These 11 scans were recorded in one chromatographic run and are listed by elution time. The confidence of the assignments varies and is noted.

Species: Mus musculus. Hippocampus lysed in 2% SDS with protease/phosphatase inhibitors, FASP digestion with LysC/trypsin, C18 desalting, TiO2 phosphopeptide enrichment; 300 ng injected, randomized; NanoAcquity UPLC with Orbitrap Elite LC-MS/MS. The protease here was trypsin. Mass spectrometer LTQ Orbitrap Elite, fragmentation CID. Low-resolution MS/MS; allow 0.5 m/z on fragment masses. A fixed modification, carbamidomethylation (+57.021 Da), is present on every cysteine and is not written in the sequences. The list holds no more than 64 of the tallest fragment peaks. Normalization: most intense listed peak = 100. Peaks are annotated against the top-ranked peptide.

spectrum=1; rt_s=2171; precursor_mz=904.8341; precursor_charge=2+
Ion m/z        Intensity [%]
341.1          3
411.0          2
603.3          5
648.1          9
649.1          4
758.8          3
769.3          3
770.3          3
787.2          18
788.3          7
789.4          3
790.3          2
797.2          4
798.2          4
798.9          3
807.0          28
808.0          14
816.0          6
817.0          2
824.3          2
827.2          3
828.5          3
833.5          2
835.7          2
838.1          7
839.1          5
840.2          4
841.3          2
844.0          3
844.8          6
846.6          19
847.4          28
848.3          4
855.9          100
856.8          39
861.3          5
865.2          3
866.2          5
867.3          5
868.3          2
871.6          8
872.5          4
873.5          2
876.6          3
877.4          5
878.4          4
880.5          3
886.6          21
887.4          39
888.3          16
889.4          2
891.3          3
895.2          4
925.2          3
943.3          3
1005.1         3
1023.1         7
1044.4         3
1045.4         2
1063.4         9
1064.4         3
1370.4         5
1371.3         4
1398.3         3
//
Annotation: 341.1 is y3; 1063.4 is y11; 861.3 is y16^2; 797.2 is y9-98; 877.4 is y9-18; 648.1 is b6-98; 1370.4 is b14-98; 943.3 is a9; 855.9 is precursor-98^2; 649.1 is b6-98 13C; 1064.4 is y11 13C; 1371.3 is b14-98 13C
Proposed peptide: SRS(ph)PGT(ph)PAGEGSGS(ph)PPK
Confidence: 0.50
Runners-up: S(ph)RSPGT(ph)PAGEGSGS(ph)PPK, probability 0.15; SRS(ph)PGT(ph)PAGEGS(ph)GSPPK, probability 0.10; S(ph)RS(ph)PGTPAGEGSGS(ph)PPK, probability 0.05
Same sequence; the site is what is uncertain.

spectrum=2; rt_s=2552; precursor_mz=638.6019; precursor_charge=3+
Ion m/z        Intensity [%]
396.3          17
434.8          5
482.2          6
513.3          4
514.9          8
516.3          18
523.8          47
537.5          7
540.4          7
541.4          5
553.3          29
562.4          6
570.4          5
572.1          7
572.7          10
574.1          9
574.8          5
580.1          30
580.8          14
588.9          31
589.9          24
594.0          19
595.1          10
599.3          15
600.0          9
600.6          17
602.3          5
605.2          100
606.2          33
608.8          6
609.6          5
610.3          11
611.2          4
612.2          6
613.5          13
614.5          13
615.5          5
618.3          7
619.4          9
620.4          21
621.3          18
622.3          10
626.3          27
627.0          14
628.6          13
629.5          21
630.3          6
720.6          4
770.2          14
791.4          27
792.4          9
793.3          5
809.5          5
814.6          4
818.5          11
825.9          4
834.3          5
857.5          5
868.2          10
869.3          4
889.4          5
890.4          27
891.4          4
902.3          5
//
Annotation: no assignments
Proposed peptide: not identified

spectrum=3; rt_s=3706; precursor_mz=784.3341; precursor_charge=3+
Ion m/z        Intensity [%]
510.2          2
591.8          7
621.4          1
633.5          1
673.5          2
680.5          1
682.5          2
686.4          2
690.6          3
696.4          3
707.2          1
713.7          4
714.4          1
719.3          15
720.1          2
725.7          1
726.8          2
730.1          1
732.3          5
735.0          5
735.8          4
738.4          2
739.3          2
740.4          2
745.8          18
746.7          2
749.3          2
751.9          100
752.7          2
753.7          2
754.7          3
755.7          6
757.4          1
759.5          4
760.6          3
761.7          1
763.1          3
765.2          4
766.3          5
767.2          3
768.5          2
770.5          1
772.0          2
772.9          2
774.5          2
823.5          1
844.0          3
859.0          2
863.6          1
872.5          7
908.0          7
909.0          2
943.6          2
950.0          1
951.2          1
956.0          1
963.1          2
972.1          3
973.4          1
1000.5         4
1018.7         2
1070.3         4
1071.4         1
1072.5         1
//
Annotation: 682.5 is y11^2; 844.0 is y14^2; 872.5 is y15^2; 908.0 is y16^2; 943.6 is y17^2; 972.1 is y18^2; 1000.5 is y19^2; 766.3 is y6-17; 751.9 is precursor-98^3; 767.2 is y6-17 13C
Proposed peptide: S(ph)PSGGAAGPLLT(ph)PSQSLDGS(ph)RR
Confidence: 0.40
Runners-up: S(ph)PSGGAAGPLLT(ph)PS(ph)QSLDGSRR, probability 0.20; S(ph)PSGGAAGPLLT(ph)PSQS(ph)LDGSRR, probability 0.15
Same sequence; the site is what is uncertain.

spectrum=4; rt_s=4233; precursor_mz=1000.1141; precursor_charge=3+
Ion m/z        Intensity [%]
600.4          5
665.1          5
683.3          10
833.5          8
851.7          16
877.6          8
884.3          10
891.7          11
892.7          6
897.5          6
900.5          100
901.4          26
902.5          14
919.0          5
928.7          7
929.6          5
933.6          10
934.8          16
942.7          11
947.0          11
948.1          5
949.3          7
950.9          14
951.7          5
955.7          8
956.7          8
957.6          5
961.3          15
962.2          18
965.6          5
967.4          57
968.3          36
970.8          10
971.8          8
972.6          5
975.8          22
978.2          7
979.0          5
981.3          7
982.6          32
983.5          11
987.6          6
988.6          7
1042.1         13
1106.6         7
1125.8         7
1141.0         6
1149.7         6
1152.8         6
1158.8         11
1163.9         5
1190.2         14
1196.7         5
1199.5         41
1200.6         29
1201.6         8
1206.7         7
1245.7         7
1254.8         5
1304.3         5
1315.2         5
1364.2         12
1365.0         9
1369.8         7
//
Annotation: no assignments
Proposed peptide: no reliable match

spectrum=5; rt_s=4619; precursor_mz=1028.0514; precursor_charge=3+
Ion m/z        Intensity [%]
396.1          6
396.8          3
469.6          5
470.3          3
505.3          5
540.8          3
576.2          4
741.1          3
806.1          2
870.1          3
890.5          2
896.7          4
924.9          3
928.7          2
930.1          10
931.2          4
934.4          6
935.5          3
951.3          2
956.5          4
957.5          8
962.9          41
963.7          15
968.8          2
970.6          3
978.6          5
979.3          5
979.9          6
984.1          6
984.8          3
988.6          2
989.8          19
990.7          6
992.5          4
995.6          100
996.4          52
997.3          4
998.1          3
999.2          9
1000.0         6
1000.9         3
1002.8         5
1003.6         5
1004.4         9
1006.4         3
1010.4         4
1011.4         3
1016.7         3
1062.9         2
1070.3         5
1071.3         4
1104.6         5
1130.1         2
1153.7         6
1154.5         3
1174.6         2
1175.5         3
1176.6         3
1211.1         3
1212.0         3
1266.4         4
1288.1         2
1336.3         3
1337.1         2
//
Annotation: 741.1 is y13^2; 870.1 is y15^2; 934.4 is y16^2; 999.2 is y17^2; 1153.7 is y20^2; 1004.4 is y25^3; 989.8 is y17-18^2; 1104.6 is y20-98^2; 995.6 is precursor-98^3
Proposed peptide: AQNS(ph)T(ph)DS(ph)AAEEEEEAEAAAFPEAYRR
Confidence: 0.95
Runners-up: none in contention
Backbone bonds with an ion: 6 of 25 | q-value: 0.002 | Taxon: Mus musculus

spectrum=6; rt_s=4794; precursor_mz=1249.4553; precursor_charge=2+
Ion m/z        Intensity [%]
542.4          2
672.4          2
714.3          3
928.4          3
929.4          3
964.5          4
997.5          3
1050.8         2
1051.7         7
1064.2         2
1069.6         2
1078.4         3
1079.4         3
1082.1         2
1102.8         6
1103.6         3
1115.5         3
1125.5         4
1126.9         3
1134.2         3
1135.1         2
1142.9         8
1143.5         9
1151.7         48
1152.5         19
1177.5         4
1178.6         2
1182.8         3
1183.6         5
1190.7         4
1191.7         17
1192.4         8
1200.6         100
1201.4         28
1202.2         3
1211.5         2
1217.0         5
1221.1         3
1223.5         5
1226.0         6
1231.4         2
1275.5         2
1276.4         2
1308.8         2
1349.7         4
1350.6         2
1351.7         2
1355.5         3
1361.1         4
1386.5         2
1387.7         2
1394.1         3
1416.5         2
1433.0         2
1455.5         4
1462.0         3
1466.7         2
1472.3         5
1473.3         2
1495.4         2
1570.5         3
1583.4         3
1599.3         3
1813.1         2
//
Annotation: 714.3 is y5; 964.5 is y7; 1275.5 is y10; 1570.5 is y12; 542.4 is b5; 928.4 is b8; 1223.5 is b10; 1177.5 is y10-98; 1115.5 is y18-98^2; 997.5 is b9-98; 1078.4 is b9-17; 1125.5 is b10-98; 1182.8 is b11-98; 1349.7 is b12-98; 1200.6 is precursor-98^2; 1178.6 is y10-98 13C; 1276.4 is y10 13C; 1350.6 is b12-98 13C
Proposed peptide: VAELEEEQS(ph)QGS(ph)SSYS(ph)DWVK
Confidence: 0.35
Runners-up: VAELEEEQS(ph)QGSS(ph)SYS(ph)DWVK, probability 0.20; VAELEEEQS(ph)QGSSS(ph)YS(ph)DWVK, probability 0.10; VAELEEEQS(ph)QGS(ph)SS(ph)YSDWVK, probability 0.10
Same sequence; the site is what is uncertain.

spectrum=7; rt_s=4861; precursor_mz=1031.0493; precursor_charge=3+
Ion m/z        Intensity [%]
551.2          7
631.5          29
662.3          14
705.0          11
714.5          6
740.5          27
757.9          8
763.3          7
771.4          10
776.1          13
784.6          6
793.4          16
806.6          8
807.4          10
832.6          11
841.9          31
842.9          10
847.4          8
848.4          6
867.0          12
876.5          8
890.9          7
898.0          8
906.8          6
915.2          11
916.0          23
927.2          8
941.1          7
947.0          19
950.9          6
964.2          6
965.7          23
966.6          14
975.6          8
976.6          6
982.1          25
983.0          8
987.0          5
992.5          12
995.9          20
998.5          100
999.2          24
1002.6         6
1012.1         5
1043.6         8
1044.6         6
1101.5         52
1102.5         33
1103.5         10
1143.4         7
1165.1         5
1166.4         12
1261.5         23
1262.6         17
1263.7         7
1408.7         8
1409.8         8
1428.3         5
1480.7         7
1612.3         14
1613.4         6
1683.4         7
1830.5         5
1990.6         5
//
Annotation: 763.3 is y7; 876.5 is y8; 1101.5 is y10; 551.2 is y10^2; 1261.5 is y11; 1408.7 is y12; 705.0 is y12^2; 740.5 is y13^2; 832.6 is y15^2; 1428.3 is b11; 771.4 is b12^2; 1612.3 is b13; 806.6 is b13^2; 1683.4 is b14; 841.9 is b14^2; 1830.5 is b15; 916.0 is b15^2; 1990.6 is b16; 995.9 is b16^2; 1165.1 is b19^2; 941.1 is y24-98^3; 757.9 is b13-98^2; 793.4 is b14-98^2; 867.0 is b15-98^2; 906.8 is b15-18^2; 947.0 is b16-98^2; 987.0 is b16-18^2; 1409.8 is b25-98^2; 776.1 is y14^2 or b7-98; 998.5 is precursor-98^3; 1102.5 is y10 13C; 1262.6 is y11 13C; 1613.4 is b13 13C
Proposed peptide: ATDS(ph)HS(ph)DS(ph)EEELAAFCPQLDDSTVAR
Confidence: 0.35
Runners-up: AT(ph)DS(ph)HSDS(ph)EEELAAFCPQLDDSTVAR, probability 0.20; AT(ph)DSHS(ph)DS(ph)EEELAAFCPQLDDSTVAR, probability 0.20; AT(ph)DS(ph)HS(ph)DSEEELAAFCPQLDDSTVAR, probability 0.15
Same sequence; the site is what is uncertain.
Taxon: Mus musculus

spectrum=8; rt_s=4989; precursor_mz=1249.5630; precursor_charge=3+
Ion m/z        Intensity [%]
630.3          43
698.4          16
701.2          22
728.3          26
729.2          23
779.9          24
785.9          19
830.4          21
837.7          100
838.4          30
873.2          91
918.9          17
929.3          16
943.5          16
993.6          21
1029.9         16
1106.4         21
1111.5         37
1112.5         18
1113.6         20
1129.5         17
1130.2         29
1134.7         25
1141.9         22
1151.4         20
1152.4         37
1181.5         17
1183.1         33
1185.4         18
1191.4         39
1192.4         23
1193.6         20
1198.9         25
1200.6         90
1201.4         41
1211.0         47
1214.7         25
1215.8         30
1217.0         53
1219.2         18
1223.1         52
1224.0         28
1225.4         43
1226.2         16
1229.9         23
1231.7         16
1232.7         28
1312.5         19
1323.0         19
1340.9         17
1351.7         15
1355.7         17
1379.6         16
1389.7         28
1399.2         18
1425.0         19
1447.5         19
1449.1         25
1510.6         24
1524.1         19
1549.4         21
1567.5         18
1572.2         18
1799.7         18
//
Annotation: 630.3 is y5; 701.2 is y6; 830.4 is y7; 943.5 is y8; 1111.5 is y10; 1225.4 is y11; 728.3 is b7; 1129.5 is b11; 1200.6 is b12; 1152.4 is y23-98^2; 1217.0 is precursor-98^3
Proposed peptide: GFPELALGTQDAGSEGAADDVAPSS(ph)PNPALEAPTQER via the M+1 peak
Confidence: 0.50
Runners-up: GFPELALGTQDAGSEGAADDVAPS(ph)SPNPALEAPTQER via the M+1 peak, probability 0.25; GFPELALGTQDAGSEGAADDVAPSS(ph)PN(deam)PALEAPTQER, probability 0.05

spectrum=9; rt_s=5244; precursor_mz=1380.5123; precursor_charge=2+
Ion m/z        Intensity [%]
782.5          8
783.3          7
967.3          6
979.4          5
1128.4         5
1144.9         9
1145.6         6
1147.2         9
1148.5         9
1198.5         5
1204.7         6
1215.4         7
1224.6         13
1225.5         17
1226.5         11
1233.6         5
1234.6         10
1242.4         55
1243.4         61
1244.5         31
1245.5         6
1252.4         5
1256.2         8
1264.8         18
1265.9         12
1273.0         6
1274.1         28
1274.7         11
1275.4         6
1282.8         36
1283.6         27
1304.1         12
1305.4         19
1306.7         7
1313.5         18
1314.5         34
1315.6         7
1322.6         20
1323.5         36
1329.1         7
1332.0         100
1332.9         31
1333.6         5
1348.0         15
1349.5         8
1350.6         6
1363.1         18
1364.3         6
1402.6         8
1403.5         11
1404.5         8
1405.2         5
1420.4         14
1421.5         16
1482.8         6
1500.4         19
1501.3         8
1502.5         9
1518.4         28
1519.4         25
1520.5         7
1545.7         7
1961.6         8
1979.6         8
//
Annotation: 782.5 is y7; 1145.6 is y10; 1242.4 is y11; 1313.5 is y12; 1518.4 is b13; 1128.4 is y10-17; 1224.6 is y11-18; 1225.5 is y11-17; 1215.4 is y12-98; 967.3 is b9-17; 1349.5 is b12-98; 1420.4 is b13-98; 1500.4 is b13-18; 1961.6 is b17-17; 1273.0 is b23-98^2; 1332.0 is precursor-98^2; 1226.5 is y11-17 13C; 1350.6 is b12-98 13C; 1421.5 is b13-98 13C; 1519.4 is b13 13C
Proposed peptide: EKEPAEGNES(ph)S(ph)EAPS(ph)PVNAMNSFV
Confidence: 0.70
Runners-up: EKEPAEGNES(ph)S(ph)EAPSPVNAMNS(ph)FV, probability 0.10
Same sequence; the site is what is uncertain.

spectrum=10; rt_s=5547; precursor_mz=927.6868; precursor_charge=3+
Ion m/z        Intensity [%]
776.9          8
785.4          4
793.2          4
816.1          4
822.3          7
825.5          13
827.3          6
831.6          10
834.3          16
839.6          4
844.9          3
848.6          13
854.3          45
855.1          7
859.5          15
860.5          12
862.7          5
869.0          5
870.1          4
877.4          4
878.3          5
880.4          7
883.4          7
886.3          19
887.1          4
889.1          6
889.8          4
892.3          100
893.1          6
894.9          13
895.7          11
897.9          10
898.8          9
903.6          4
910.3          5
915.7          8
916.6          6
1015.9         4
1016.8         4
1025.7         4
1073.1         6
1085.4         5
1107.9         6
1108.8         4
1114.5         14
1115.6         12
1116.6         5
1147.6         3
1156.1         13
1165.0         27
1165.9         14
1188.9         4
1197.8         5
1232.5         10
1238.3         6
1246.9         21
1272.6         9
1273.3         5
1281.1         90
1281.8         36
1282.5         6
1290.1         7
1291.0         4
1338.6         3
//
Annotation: 1114.5 is y10; 834.3 is b14^2; 1165.0 is b20^2; 1246.9 is b21^2; 886.3 is b8-17; 785.4 is b14-98^2; 825.5 is b14-18^2; 869.0 is b15-98^2; 1156.1 is b20-18^2; 1281.1 is b22-18^2; 1115.6 is y10 13C
Proposed peptide: DKEETEGNES(ph)S(ph)EATS(ph)PVNAIYSLA
Confidence: 0.40
Runners-up: DKEETEGNES(ph)SEAT(ph)S(ph)PVNAIYSLA, probability 0.05; DKEET(ph)EGNES(ph)SEATS(ph)PVNAIYSLA, probability 0.05; DKEETEGNESS(ph)EAT(ph)S(ph)PVNAIYSLA, probability 0.05
Same sequence; the site is what is uncertain.

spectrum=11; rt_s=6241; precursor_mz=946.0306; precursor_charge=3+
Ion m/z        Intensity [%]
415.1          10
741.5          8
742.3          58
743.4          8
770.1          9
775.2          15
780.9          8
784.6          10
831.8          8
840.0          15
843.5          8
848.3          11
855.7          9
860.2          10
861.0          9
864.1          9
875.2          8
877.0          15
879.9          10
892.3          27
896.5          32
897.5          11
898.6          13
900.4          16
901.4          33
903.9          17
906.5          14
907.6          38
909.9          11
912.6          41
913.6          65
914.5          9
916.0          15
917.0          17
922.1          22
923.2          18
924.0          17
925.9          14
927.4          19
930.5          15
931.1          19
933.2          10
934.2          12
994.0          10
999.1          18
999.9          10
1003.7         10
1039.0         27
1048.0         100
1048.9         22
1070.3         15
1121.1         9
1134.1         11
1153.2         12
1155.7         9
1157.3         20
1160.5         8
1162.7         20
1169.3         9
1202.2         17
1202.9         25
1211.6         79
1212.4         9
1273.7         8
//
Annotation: 1070.3 is y8; 1157.3 is y9; 916.0 is y15^2; 1048.0 is y17^2; 1211.6 is y20^2; 415.1 is b3; 742.3 is b6; 1121.1 is b19-98^2; 1162.7 is y20-98^2 or y19^2; 913.6 is precursor-98^3
Proposed peptide: DLWPMVS(ph)PEDTQSLSFS(ph)EES(ph)PSK
Confidence: 0.20
Runners-up: DLWPMVS(ph)PEDTQSLSFSEES(ph)PS(ph)K, probability 0.15; DLWPMVS(ph)PEDTQSLS(ph)FSEES(ph)PSK, probability 0.10; DLWPMVS(ph)PEDTQS(ph)LSFSEES(ph)PSK, probability 0.05
Same sequence; the site is what is uncertain.